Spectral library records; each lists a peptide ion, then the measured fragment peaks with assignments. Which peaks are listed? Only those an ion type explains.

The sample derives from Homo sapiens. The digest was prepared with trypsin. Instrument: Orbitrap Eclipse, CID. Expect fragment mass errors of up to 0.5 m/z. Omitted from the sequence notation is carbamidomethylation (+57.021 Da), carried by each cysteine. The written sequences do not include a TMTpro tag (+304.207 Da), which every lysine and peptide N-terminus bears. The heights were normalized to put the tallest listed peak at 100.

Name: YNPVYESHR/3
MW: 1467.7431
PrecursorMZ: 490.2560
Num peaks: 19
340.2 25 b3++
346.3 9 y5++
389.8 19 b4++
399.2 7 y3
444.3 13 y7++
468.2 4 b1
528.3 16 y4
529.3 3 y4 isotope
582.3 81 b2
583.4 15 b2 isotope
647.9 3 b8++
651.4 7 a3
673.3 3 y5-H2O
674.3 1 y5-H2O isotope
691.3 100 y5
692.3 23 y5 isotope
778.4 10 b4
779.5 3 b4 isotope
790.4 2 y6
Estimated confidence: 0.99

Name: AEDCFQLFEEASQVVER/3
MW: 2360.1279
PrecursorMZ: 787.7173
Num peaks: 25
304.2 12 y2
403.3 15 y3
502.3 25 y4
503.4 10 y4 isotope
505.3 11 b2
584.9 36 b7++
630.3 13 y5
658.3 18 b8++
699.4 7 y6-H2O
717.4 23 y6
718.4 7 y6 isotope
722.7 14 b9++
752.4 20 a4
770.3 38 y7-H2O
771.3 15 y7-H2O isotope
823.0 43 b11++
866.6 26 b12++
917.5 9 y8
980.1 100 b14++
1029.7 60 b15++
1046.5 8 y9
1055.5 10 b6
1094.1 15 b16++
1168.5 18 b7
1315.6 7 b8
Estimated confidence: 0.99

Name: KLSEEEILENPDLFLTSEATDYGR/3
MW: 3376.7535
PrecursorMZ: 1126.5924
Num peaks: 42
395.3 5 y3
598.3 6 b5++
663.0 30 b6++
682.3 8 y6
719.5 45 b7++
776.1 41 b8++
811.4 5 y7
840.6 63 b9++
897.7 100 b10++
946.2 9 b11++
999.4 22 y9
1000.5 8 y9 isotope
1003.7 34 b12++
1060.2 24 b13++
1112.5 7 y10
1133.8 6 b14++
1190.1 7 b15++
1231.8 4 b16-H2O++
1240.9 6 b16++
1259.6 17 y11
1260.6 12 y11 isotope
1348.9 5 b18++
1372.7 12 y12
1373.7 9 y12 isotope
1384.5 4 b19++
1437.8 7 b7
1492.6 13 b21++
1550.9 5 b8
1566.8 4 y14-H2O
1574.1 4 b22++
1584.8 39 y14
1585.8 29 y14 isotope
1602.5 4 b23++
1679.9 8 b9
1680.9 5 b9 isotope
1698.8 15 y15
1699.8 11 y15 isotope
1794.0 8 b10
1795.0 4 b10 isotope
1827.9 7 y16
1828.8 6 y16 isotope
1940.9 4 y17
Estimated confidence: 0.99

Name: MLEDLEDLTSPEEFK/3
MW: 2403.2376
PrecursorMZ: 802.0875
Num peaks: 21
451.3 32 y1
477.4 38 y5++
521.1 39 y6++
576.1 6 b7++
598.4 26 y2
632.4 20 b8++
674.1 28 b9-H2O++
683.0 32 b9++
685.5 9 y9++
717.5 100 b10-H2O++
856.6 7 y4
904.1 7 b13++
953.5 59 y5
954.5 24 y5 isotope
977.8 17 b14++
1040.6 15 y6
1041.6 9 y6 isotope
1263.7 7 b8
1364.7 11 b9
1451.8 21 b10
1452.7 10 b10 isotope
Estimated confidence: 0.99

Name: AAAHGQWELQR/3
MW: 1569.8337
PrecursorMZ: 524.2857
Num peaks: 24
328.3 55 b4++
356.7 32 b5++
376.3 6 b1
416.3 25 y3
420.8 74 b6++
447.3 23 b2
490.4 14 a3
513.8 14 b7++
518.4 86 b3
545.3 30 y4
563.0 6 y9++
569.4 7 b8-H2O++
578.4 43 b8++
634.9 23 b9++
655.3 13 b4
699.0 36 b10++
712.4 6 b5
731.4 70 y5
732.4 18 y5 isotope
859.5 20 y6
860.5 6 y6 isotope
899.4 6 y7-NH3
916.4 100 y7
917.5 29 y7 isotope
Estimated confidence: 0.99

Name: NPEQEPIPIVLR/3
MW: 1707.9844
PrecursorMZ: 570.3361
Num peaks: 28
299.3 11 y5++
323.2 26 b3++
387.3 45 y3
404.4 68 y7++
419.2 33 b1
420.2 7 b1 isotope
459.9 7 y8-H2O++
468.9 12 y8++
500.4 13 y4
533.0 46 y9++
556.8 17 b7++
597.5 39 y5
598.4 14 y5 isotope
645.4 50 b3
646.4 18 b3 isotope
711.6 6 b10++
768.2 4 b11++
773.4 13 b4
774.4 4 b4 isotope
807.6 100 y7
808.6 46 y7 isotope
902.5 43 b5
903.4 18 b5 isotope
936.5 16 y8
937.6 10 y8 isotope
1064.7 7 y9
1065.6 4 y9 isotope
1112.6 5 b7
Estimated confidence: 0.99